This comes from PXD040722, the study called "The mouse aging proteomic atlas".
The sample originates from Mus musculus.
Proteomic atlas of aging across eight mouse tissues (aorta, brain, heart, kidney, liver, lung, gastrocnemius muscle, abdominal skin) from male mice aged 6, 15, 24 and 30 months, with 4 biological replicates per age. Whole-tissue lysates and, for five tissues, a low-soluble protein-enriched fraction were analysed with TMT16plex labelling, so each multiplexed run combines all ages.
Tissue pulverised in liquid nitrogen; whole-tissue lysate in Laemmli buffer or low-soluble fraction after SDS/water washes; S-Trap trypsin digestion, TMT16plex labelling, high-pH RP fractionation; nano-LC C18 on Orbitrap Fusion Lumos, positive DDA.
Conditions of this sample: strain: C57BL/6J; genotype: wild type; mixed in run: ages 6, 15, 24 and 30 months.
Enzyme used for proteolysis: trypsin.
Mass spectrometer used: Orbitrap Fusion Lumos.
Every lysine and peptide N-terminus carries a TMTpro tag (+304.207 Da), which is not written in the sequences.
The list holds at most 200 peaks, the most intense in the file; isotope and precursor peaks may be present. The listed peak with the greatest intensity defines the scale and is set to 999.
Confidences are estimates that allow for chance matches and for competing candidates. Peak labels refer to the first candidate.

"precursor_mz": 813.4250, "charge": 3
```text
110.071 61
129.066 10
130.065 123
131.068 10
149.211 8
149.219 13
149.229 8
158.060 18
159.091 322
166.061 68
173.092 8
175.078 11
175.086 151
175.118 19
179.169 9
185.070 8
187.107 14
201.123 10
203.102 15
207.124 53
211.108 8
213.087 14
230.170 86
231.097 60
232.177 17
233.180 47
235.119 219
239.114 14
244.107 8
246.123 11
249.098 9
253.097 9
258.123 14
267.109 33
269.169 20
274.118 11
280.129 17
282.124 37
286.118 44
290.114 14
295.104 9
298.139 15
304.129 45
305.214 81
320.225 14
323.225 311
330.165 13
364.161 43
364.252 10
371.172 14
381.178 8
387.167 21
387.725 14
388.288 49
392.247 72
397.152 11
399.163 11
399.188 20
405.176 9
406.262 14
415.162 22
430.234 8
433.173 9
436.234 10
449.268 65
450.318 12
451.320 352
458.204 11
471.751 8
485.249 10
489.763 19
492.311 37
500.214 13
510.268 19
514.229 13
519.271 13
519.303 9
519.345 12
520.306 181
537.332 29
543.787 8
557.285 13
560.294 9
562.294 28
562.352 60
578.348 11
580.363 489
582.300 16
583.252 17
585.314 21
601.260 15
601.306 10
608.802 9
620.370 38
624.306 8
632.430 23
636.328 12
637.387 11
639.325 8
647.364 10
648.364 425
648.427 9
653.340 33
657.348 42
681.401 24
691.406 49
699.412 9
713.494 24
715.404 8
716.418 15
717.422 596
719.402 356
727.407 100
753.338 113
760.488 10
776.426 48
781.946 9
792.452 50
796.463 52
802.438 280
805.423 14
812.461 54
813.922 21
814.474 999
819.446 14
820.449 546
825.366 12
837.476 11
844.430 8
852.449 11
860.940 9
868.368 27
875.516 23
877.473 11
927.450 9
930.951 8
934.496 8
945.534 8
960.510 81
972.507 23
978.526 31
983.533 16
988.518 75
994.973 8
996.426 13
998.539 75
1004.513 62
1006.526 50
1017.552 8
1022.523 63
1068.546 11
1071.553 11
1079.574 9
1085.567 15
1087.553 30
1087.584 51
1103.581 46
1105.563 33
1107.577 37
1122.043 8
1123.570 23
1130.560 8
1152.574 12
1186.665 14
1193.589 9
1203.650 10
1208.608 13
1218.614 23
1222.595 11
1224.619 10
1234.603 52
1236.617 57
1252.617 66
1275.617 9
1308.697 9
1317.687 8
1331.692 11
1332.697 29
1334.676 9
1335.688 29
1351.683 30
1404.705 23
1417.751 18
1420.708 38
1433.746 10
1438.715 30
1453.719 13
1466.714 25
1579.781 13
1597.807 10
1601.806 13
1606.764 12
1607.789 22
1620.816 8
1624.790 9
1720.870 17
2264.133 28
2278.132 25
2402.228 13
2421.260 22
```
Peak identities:
m/z 717.422: y3
m/z 820.449: b6
m/z 580.363: y2
m/z 648.364: b4
m/z 719.402: b5
m/z 451.320: y1
m/z 159.091: imm(W)
m/z 802.438: b6-H2O
m/z 235.119: internal PH
m/z 520.306: b3
m/z 305.214: whole tag
m/z 392.247: b1
m/z 1252.617: b9
m/z 449.268: b2
m/z 1022.523: b7
m/z 1004.513: b7-H2O
m/z 110.071: imm(H)
m/z 231.097: internal TE
m/z 562.352: y2-H2O
m/z 207.124: internal PH-CO
m/z 796.463: y4-H2O
m/z 1234.603: b9-H2O
m/z 1087.584: y6
m/z 792.452: a6
m/z 691.406: a5
m/z 304.129: internal TW(+15.99)
m/z 286.118: internal TW(+15.99)-H2O
m/z 364.161: internal PHE
m/z 620.370: a4
m/z 1420.708: b11-H2O
m/z 492.311: a3
m/z 267.109: internal HE
m/z 1105.563: b8-H2O
m/z 1351.683: b10
m/z 1438.715: b11
m/z 1123.570: b8
m/z 415.162: internal W(+15.99)TE-H2O
m/z 387.167: internal TW(+15.99)T-H2O
m/z 585.314: y7-NH3^2+
m/z 983.533: y5-NH3
m/z 203.102: internal TE-CO
m/z 371.172: internal SWP
m/z 213.087: internal TE-H2O
m/z 187.107: internal VS
m/z 239.114: internal HE-CO
m/z 1186.665: y7
m/z 1601.806: y10-NH3
m/z 330.165: internal TEV
m/z 246.123: internal SW-CO
m/z 274.118: internal SW
m/z 129.066: internal GA
m/z 1224.619: a9
m/z 364.252: a1
m/z 699.412: y3-H2O
m/z 1624.790: b12
m/z 249.098: internal HE-H2O
m/z 433.173: internal W(+15.99)TE
m/z 405.176: internal TW(+15.99)T
m/z 173.092: internal AT
Proposed peptide: SGAQATW(+15.99)TEVSWPHEK
Confidence: 0.70
Also possible: something else (0.30)
Observed mass: 2437.253 Da